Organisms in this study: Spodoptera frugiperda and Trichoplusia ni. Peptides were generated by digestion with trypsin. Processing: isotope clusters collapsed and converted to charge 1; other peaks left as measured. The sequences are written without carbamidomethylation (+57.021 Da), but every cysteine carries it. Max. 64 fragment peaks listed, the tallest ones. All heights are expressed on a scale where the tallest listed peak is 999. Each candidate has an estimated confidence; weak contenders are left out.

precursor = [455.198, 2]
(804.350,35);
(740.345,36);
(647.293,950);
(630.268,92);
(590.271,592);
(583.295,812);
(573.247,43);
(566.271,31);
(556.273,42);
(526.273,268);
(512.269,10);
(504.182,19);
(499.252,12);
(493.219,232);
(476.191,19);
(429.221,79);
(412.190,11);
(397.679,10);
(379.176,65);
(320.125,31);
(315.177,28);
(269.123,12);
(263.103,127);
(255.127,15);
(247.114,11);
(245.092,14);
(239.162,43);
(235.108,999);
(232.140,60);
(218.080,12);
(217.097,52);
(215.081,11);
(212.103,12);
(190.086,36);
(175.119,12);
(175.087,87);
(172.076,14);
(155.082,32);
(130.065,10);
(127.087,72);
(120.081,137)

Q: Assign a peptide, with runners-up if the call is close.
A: DFGPNM[+15.9949]GR
Assignment confidence: secure

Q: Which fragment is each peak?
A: 235.108 = a2 | 647.293 = y6 | 583.295 = y6-CH4SO | 590.271 = y5 | 526.273 = y5-CH4SO | 493.219 = y4 | 120.081 = immonium F | 263.103 = b2 | 630.268 = y6-NH3 | 429.221 = y4-CH4SO | 127.087 = internal GP-CO | 379.176 = y3 | 232.140 = y2 | 573.247 = y5-NH3 | 155.082 = internal GP | 320.125 = b3 | 315.177 = y3-CH4SO | 476.191 = y4-NH3 | 245.092 = b2-H2O | 269.123 = internal GPN | 212.103 = internal PN | 175.119 = y1 | 247.114 = y4++

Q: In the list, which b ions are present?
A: b2 and b3.